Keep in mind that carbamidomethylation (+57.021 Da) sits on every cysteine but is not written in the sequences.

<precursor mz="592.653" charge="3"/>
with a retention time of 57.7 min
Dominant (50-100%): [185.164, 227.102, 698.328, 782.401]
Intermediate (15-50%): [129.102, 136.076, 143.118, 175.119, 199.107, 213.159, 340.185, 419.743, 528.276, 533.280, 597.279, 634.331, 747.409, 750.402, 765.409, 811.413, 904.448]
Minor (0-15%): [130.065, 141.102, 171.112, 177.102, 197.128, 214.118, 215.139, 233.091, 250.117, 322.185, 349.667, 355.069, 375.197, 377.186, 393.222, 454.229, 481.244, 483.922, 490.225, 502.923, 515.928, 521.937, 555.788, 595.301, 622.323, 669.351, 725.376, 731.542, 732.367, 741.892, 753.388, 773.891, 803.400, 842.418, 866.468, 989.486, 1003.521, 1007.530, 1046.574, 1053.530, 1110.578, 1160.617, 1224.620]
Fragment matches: {"y1 +R": 175.119, "y2 +F": 322.185, "y3 +A": 393.222, "y5 +GM(ox)": 597.279, "y6 +T": 698.328, "y6²⁺": 349.667, "y7 +L": 811.413, "y9 +GK(gg)": 1110.578, "y9²⁺": 555.788, "y10 +N": 1224.620, "y11²⁺ +L": 669.351, "y13²⁺ +PE": 782.401, "y13³⁺": 521.937, "b2 +VI": 213.159, "y5-CH4SO": 533.280, "y6-CH4SO": 634.331, "y7-CH4SO": 747.409, "y9-CH4SO": 1046.574, "y10-CH4SO": 1160.617, "y13-CH4SO²⁺": 750.402, "y13-NH3²⁺": 773.891, "a2": 185.164, "int(IPE)": 340.185, "int(PELN)": 454.229, "int(PELNGK(gg))": 753.388}
Rank 1: VIPELNGK(gg)LTGM(ox)AFR [almost certain, 99%]
PTMs: a diglycine remnant of ubiquitin on K8 and oxidation on M12
Chemical formula: C78H130N22O23S
Calculated mass: 1774.9400 Da
Share of listed intensity explained: 54%
Backbone bonds with an ion: 10 of 14
Order not fixed by the main ion series: V1-I2, P3-E4, G7-K8, G11-M12

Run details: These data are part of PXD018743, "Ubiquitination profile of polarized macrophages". The sample is from Mus musculus. Recorded for this sample: material: macrophages; treatment: interleukin-4; extract: K-ε-GG ubiquitin remnant peptide enrichment. Peptides were produced with trypsin as the protease. Instrument used: Q Exactive. Fragmentation used: HCD.